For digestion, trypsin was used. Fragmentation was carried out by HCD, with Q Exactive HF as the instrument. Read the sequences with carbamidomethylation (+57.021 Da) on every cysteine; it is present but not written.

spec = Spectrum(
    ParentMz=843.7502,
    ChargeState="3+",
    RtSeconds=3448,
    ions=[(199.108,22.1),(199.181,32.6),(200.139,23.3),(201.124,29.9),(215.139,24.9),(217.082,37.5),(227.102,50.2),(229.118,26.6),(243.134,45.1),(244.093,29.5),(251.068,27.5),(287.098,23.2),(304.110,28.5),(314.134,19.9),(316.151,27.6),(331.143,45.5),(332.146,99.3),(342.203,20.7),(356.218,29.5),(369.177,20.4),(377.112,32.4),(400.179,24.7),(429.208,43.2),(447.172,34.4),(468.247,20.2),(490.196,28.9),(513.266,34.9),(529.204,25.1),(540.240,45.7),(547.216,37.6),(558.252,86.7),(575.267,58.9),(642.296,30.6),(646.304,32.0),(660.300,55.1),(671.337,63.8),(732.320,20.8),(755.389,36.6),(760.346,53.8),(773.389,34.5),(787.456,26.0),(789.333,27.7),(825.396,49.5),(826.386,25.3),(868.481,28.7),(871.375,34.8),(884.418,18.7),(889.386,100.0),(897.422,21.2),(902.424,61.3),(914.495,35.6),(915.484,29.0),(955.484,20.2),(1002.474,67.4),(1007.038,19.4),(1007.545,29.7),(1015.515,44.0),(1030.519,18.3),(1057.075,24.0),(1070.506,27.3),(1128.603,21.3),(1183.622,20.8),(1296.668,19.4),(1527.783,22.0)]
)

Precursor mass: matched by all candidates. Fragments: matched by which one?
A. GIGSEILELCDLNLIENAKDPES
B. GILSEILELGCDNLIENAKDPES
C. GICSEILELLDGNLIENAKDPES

Choose C, GICSEILELLDGNLIENAKDPES. Ion matches (b and y): 8 for A, 9 for B and 15 for C.

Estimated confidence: 99%
Fragment matches: 332.146 (y3), 447.172 (y4), 575.267 (y5), 646.304 (y6), 760.346 (y7), 889.386 (y8), 1002.474 (y9), 331.143 (b3), 547.216 (b5), 660.300 (b6), 773.389 (b7), 902.424 (b8), 1015.515 (b9), 1128.603 (b10), 1527.783 (b14), 217.082 (y2-18), 314.134 (y3-18), 871.375 (y8-18), 529.204 (b5-18), 642.296 (b6-18), 884.418 (b8-18), 199.108 (internal-PE-28), 200.139 (internal-AK), 201.124 (internal-LD-28), 215.139 (internal-EI-28), 227.102 (internal-PE), 229.118 (internal-LD), 243.134 (internal-EI), 244.093 (internal-EN), 287.098 (internal-DGN), 342.203 (internal-LLD), 356.218 (internal-EIL), 377.112 (internal-CSE), 400.179 (internal-LDGN), 429.208 (internal-NAKD), 490.196 (internal-ICSE)